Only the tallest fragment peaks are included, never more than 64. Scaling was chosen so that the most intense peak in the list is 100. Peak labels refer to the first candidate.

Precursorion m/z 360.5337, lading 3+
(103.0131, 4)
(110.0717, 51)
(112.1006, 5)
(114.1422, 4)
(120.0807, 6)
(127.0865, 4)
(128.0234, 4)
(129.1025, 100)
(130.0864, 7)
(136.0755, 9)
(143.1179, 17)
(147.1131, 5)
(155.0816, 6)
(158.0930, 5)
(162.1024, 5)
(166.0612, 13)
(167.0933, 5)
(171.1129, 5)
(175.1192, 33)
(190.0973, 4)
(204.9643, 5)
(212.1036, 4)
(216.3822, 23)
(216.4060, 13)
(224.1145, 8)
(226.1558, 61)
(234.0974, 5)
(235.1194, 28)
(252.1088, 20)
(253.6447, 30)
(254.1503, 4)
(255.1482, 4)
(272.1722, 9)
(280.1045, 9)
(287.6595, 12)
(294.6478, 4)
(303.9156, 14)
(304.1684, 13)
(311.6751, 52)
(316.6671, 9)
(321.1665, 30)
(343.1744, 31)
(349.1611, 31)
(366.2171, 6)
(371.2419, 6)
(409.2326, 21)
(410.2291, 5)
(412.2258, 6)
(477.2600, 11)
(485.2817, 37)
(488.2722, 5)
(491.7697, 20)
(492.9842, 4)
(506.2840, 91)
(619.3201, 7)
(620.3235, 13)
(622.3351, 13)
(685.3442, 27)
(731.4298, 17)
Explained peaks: 110.0717 is Imm-H; 127.0865 is a2; 155.0816 is b2; 158.0930 is y1-NH3; 175.1192 is y1; 212.1036 is b3; 252.1088 is internal GGH; 253.6447 is y4++; 287.6595 is b6++; 321.1665 is a4; 349.1611 is b4; 366.2171 is y6++; 409.2326 is y3; 488.2722 is y4-H2O; 491.7697 is y9++; 506.2840 is y4; 731.4298 is y6
Candidates:
  PGGHPKPPHR 99%
Chemical formula: C48H74N18O11
Monoisotopic mass: 1078.5784 Da
Intensity explained: 39%
Organism: Mus musculus
Observed mass: 1078.579 Da
Termini: one end was not made by the enzyme
Residues the ladder does not order: P5-K6, P8-H9

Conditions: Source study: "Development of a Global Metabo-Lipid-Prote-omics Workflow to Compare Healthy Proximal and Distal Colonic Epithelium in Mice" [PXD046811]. The sample was taken from Mus musculus. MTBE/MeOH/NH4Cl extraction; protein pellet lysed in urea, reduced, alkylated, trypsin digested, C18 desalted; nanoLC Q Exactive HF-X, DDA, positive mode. Sample details: genotype: wild type; health: healthy. Peptides were produced with trypsin as the protease. Mass spectrometer: Q Exactive HF-X. Fragmentation method: HCD.